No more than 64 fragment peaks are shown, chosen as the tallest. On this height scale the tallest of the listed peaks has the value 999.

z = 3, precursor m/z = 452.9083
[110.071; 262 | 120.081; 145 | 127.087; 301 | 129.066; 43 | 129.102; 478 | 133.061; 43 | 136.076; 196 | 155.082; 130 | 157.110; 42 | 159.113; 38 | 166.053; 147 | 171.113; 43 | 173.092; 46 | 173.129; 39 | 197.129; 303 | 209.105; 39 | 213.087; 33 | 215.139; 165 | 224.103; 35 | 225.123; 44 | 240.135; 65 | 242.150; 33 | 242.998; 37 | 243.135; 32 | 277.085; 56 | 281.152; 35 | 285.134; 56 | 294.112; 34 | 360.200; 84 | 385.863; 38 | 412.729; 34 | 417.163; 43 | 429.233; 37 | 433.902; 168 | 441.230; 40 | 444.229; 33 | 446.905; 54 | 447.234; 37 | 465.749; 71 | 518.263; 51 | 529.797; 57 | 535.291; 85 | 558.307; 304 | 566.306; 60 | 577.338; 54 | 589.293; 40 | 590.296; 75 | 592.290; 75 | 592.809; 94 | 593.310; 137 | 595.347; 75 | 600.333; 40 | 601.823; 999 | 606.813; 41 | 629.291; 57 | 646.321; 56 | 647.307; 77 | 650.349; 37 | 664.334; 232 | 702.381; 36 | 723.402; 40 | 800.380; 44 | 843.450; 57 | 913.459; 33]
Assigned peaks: y4 360.200, y8 2+ 465.749, y9 2+ 529.797, y10 2+ 558.307, y11 2+ 601.823, y12 2+ 650.349, y12 3+ 433.902, b2 155.082, y2-H2O 129.066, y7-NH3 800.380, y8-NH3 913.459, y11-NH3 2+ 593.310, b3-H2O 224.103, a2 127.087, prec-H2O 3+ 446.905, prec-NH3 3+ 447.234
Potential peptides:
1) GPSGKLWRDGRGA	firm, 99%
Calculated mass: 1355.7058 Da
Precursor mass error: -2.0 ppm
Bond coverage: 6 of 12
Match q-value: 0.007
Protein: Glyceraldehyde-3-phosphate dehydrogenase (GAPDH, P04406)
Protein positions: 190-202
Neutral mass: 1355.703 Da

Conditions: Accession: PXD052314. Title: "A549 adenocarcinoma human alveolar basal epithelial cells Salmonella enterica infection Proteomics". Species in the dataset: Escherichia coli and Homo sapiens. The study asks whether proteasome-derived peptides act as antimicrobial defense peptides and how proteasome composition changes during bacterial infection. A549 lung epithelial cells were infected with Salmonella enterica for 1 or 4 hours in triplicate and analysed by whole-cell shotgun proteomics, peptidomics of proteasome-derived peptides (MAPP) and proteasome pull-down proteomics. Recorded for this sample: strain: A549; material: cells. Sample preparation did not include digestion with a protease. Acquired on Orbitrap Exploris 480 with HCD.